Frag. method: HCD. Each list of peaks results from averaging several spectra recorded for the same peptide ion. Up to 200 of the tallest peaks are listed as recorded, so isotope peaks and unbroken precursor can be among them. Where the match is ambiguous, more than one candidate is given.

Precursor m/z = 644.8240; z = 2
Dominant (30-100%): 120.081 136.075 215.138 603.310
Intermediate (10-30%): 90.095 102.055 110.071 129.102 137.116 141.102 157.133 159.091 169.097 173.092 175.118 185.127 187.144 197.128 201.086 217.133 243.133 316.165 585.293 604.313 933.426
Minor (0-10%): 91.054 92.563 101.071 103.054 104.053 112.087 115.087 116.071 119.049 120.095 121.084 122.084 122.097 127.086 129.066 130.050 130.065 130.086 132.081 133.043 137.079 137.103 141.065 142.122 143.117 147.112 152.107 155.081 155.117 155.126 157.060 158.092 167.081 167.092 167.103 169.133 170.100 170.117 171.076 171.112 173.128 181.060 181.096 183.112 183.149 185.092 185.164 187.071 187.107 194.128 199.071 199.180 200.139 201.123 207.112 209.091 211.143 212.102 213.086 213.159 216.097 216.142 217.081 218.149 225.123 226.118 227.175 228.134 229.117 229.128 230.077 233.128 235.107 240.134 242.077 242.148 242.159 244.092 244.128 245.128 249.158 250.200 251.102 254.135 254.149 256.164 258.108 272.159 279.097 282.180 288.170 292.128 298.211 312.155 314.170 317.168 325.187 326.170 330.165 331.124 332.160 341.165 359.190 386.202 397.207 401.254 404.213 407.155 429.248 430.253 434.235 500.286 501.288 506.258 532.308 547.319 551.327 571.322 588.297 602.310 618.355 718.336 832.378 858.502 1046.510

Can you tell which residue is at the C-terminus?
That is arginine (R).

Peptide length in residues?
It contains 11 residues.

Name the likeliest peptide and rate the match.
ELLTNDPFSSR(+10)
Probability: 99%

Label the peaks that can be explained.
102.055 a1, 120.081 imm(F), 121.084 imm(F)+i, 185.127 y1, 215.138 a2, 216.142 a2+i, 225.123 b2-H2O, 243.133 b2, 254.149 y2-H2O, 272.159 y2, 331.124 TND internal, 332.160 PFS internal, 359.190 y3, 506.258 y4, 603.310 y5, 604.313 y5+i, 718.336 y6, 832.378 y7, 933.426 y8, 1046.510 y9

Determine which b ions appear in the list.
b2.